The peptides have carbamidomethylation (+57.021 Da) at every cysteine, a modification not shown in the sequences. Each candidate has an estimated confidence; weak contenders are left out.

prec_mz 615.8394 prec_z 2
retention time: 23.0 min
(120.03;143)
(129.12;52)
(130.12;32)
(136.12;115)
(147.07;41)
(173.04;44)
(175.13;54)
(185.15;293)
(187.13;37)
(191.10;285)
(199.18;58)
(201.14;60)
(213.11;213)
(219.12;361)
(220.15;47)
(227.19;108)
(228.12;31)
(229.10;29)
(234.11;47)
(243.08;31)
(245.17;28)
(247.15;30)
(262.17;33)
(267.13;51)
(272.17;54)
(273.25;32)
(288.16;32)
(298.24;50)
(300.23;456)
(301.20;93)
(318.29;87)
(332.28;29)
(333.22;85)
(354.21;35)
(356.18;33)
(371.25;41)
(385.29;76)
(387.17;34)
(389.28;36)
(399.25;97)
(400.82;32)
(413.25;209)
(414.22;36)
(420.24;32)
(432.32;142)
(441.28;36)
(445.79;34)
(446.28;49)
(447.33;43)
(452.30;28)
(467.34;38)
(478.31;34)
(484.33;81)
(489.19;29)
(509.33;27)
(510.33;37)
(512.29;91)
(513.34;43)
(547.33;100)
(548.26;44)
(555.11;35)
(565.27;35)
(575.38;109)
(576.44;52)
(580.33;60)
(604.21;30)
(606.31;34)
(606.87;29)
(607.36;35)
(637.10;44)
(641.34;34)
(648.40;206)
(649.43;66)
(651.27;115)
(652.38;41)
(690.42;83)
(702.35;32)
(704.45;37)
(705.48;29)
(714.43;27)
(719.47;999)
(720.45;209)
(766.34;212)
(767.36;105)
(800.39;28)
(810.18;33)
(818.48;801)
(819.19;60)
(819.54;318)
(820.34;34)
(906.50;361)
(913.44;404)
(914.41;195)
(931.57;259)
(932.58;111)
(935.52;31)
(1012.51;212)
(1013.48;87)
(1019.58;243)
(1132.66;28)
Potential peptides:
1) ADILVATDVASR [0.99]
Chemical formula: C52H91N15O19
Calculated mass: 1229.6616 Da
Source protein: DEAD/DEAH box helicase domain protein (Nmar_1182, A9A5S3)
Taxon: Nitrosopumilus maritimus
Measured neutral mass: 1229.664 Da
Order taken from the database: A1-D2
Ions assigned:
719.47,y7
818.48,y8
300.23,b3
931.57,y9
720.45,y7 isotope
413.25,b4
648.40,y6
432.32,y4
932.58,y9 isotope
547.33,y5
512.29,b5
333.22,y3
484.33,a5
385.29,a4
649.43,y6 isotope
175.13,y1
272.17,a3
548.26,y5 isotope
187.13,b2
262.17,y2
702.35,y7-NH3
800.39,y8-H2O
245.17,y2-NH3

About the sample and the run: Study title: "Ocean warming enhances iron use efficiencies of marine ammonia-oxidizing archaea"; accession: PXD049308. The specimen is from Nitrosopumilus maritimus SCM1. Digestion protease: trypsin. Acquisition instrument: Orbitrap Fusion. Fragments were measured at unit resolution, so match them within 0.5 m/z.